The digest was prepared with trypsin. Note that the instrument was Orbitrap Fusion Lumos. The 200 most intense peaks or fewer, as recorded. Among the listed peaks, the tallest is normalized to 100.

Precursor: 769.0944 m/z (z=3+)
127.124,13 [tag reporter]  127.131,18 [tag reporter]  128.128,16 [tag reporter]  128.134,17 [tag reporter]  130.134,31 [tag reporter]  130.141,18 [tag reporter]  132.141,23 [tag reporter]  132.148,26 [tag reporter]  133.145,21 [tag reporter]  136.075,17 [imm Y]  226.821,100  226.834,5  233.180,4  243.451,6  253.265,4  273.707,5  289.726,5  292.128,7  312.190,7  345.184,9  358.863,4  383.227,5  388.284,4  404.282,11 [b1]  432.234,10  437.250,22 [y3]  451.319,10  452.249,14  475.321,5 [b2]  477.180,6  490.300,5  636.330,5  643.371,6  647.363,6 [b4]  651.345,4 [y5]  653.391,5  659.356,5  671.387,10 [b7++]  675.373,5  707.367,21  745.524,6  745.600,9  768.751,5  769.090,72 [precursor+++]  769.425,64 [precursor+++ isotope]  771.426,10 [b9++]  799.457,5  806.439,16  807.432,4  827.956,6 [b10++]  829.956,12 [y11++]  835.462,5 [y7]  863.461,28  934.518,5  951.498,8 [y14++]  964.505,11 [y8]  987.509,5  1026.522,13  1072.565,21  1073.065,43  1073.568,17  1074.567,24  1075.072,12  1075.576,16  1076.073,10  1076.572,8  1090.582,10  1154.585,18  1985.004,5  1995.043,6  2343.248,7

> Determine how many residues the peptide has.
Residue count: 15.

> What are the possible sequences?
[+304.2071]-VAGDK[+304.2071]FDEAIVN[+0.9840]YVR, near certain

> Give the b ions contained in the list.
b1, b2, b4, b7, b9 and b10.

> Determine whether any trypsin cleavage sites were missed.
Uncut after K5; total 1.